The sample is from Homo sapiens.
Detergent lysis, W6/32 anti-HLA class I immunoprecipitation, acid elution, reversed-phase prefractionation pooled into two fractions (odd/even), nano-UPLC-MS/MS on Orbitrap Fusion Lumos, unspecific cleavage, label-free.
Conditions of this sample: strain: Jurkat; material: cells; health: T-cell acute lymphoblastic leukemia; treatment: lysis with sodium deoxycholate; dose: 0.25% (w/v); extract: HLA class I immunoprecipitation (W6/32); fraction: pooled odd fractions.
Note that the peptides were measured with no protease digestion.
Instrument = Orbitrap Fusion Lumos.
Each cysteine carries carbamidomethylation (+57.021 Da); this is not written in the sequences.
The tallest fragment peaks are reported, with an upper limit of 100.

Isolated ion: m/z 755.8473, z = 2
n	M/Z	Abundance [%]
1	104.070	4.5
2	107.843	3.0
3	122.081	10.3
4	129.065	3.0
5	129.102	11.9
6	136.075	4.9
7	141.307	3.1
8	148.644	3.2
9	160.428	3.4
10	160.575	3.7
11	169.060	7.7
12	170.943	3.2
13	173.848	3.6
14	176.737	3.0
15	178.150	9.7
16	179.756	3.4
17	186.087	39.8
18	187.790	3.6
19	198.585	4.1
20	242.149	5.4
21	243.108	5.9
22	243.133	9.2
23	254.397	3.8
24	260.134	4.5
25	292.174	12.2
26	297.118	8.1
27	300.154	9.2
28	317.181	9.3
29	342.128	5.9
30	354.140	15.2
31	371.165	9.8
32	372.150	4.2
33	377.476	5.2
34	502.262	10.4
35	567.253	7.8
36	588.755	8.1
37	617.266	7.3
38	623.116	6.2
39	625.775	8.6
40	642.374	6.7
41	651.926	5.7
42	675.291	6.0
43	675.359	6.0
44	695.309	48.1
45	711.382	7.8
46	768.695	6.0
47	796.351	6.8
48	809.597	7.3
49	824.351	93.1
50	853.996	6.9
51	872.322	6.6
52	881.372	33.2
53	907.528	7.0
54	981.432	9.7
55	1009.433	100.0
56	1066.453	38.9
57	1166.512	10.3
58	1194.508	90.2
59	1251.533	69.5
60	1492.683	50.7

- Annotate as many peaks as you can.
  129.065 GA internal, 186.087 GQ internal, 242.149 y2-H2O, 243.108 GQG internal, 243.133 y2-NH3, 300.154 y3-NH3, 317.181 y3, 371.165 GQGQ internal, 372.150 EGQG internal, 502.262 y5, 567.253 b5, 588.755 b12-H2O++, 617.266 b13-H2O++, 695.309 b7, 796.351 a8, 824.351 b8, 881.372 b9, 981.432 a10, 1009.433 b10, 1066.453 b11, 1166.512 a12, 1194.508 b12, 1251.533 b13

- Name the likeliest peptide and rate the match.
  [Gln->pyro-Glu]-QPRSDGAEGQGQGQL, 99%

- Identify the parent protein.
  Nucleoporin NUP188 (NUP188, Q5SRE5), residues 795 to 809.